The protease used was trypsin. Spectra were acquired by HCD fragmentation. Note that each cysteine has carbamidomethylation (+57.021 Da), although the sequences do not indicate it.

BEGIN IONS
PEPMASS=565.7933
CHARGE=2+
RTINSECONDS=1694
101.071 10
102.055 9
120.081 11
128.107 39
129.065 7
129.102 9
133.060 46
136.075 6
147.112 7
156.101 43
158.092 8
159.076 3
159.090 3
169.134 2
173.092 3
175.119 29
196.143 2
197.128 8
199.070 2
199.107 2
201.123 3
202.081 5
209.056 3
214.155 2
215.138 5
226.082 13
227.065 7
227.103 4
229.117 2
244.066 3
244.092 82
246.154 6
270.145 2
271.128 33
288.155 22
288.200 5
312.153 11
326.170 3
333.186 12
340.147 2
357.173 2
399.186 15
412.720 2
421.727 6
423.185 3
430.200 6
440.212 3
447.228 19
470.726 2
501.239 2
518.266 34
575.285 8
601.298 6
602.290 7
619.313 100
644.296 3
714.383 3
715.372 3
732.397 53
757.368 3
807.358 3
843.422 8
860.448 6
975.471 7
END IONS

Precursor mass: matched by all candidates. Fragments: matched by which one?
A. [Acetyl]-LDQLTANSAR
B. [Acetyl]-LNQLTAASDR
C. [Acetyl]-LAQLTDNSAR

A, [Acetyl]-LDQLTANSAR. Count the b and y ions that match: 11 for A, 4 for B and 6 for C.

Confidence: near certain, 99%
Annotation:
175.119	y1
246.154	y2
333.186	y3
447.228	y4
518.266	y5
619.313	y6
732.397	y7
860.448	y8
156.101	b1
271.128	b2
399.186	b3
158.092	y1-NH3
430.200	y4-NH3
501.239	y5-NH3
601.298	y6-H2O
602.290	y6-NH3
714.383	y7-H2O
715.372	y7-NH3
843.422	y8-NH3
421.727	y8-H2O²⁺
128.107	a1
159.076	internal SA
173.092	internal TA
197.128	internal LT-H2O
202.081	internal NS
215.138	internal LT
244.092	internal DQ
357.173	internal DQL
101.071	imm. Q